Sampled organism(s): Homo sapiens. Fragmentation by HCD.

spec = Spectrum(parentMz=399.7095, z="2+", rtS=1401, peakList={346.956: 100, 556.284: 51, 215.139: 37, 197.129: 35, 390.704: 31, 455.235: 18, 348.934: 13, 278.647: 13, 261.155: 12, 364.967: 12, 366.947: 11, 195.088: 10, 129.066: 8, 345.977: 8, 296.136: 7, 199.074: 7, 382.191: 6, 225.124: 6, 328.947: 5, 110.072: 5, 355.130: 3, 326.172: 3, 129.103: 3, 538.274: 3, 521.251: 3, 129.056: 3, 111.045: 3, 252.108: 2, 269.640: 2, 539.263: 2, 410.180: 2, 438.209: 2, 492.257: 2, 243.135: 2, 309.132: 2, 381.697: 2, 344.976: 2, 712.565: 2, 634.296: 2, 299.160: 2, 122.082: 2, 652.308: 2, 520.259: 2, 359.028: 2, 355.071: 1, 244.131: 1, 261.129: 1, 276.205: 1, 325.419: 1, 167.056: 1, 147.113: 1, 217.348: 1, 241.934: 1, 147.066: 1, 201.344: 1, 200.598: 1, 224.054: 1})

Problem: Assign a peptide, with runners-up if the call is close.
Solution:
- EITGHNK: very likely, 95%

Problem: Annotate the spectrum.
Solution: y1 = 147.113; y2 = 261.155; y4 = 455.235; y5 = 556.284; y5^2 = 278.647; b2 = 243.135; b6 = 652.308; y1-H2O = 129.103; y2-NH3 = 244.131; y4-NH3 = 438.209; y5-H2O = 538.274; y5-NH3 = 539.263; y5-H2O^2 = 269.640; b2-H2O = 225.124; b3-H2O = 326.172; b5-H2O = 520.259; b6-H2O = 634.296; a2 = 215.139; p-H2O^2 = 390.704; int. GH = 195.088; int. HN = 252.108; int. TGH = 296.136; int. GHN = 309.132; int. TGHN = 410.180; H immonium = 110.072

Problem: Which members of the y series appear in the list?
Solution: y1, y2, y4 and y5.

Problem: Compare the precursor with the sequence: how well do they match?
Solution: The calculated m/z is 399.7089, so the error is +1.6 ppm.

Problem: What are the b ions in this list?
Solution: b2 and b6.